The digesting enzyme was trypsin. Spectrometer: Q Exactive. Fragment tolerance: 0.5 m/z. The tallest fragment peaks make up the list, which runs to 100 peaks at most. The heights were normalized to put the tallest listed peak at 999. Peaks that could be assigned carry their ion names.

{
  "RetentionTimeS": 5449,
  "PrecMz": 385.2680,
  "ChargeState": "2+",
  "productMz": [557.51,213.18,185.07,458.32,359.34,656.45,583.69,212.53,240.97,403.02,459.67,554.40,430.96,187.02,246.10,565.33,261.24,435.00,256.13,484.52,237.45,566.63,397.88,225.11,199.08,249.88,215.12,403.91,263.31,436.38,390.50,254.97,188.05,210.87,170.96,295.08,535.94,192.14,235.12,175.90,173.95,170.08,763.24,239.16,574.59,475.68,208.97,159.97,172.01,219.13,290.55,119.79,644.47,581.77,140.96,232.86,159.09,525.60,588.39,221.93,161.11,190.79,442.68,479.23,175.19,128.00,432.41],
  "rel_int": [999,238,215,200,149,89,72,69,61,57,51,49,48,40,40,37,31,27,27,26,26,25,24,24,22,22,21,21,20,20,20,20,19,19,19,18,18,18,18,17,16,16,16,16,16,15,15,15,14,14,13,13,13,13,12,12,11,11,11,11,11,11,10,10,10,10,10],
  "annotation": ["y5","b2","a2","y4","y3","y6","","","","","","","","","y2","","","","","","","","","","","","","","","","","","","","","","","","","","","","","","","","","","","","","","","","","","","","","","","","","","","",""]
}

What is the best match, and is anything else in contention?
LVVVLAR
ID confidence: 99%
Competing matches: none

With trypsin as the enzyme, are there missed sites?
None were missed.

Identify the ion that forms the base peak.
You are looking at y5 at m/z 557.51, which corresponds to the last 5 residues (VVLAR), charge 1+.